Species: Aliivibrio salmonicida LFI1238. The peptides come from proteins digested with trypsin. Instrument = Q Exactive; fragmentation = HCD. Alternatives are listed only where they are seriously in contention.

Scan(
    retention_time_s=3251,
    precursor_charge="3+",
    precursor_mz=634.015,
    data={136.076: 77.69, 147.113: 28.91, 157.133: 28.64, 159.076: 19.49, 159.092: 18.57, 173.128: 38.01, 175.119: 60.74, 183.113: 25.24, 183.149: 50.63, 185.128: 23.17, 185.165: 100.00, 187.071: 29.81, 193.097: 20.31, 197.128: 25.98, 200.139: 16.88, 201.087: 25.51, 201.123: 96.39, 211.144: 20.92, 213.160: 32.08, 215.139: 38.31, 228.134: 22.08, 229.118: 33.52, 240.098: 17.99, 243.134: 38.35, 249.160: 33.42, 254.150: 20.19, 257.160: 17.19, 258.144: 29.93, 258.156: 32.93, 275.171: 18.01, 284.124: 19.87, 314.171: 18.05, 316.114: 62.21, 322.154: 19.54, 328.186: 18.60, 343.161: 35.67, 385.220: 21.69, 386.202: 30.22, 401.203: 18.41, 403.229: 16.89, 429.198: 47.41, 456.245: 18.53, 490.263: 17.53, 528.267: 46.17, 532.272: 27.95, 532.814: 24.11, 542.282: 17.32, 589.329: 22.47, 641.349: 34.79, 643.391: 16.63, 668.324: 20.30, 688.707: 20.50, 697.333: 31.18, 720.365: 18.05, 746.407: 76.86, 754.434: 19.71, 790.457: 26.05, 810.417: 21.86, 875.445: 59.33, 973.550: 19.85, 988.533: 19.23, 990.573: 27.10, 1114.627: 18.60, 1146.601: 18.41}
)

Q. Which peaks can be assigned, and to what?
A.
147.113	y1
275.171	y2
403.229	y3
532.272	y4
746.407	y6
875.445	y7
988.533	y8
1146.601	y10
213.160	b2
328.186	b3
528.267	b5
641.349	b6
754.434	b7
257.160	y2-H2O
258.144	y2-NH3
385.220	y3-H2O
386.202	y3-NH3
185.165	a2
314.171	int. AEI
316.114	int. DAE
401.203	int. SAIE
429.198	int. IDAE

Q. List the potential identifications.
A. VIDAEIISAIELTEQQK (99%)
Looks chimeric with: DLGGLIFIDM[Oxidation]R [z=2] - y1 175.119, b2 229.118, y2 322.154, b4 343.161, b5 456.245, y5 697.333, y6 810.417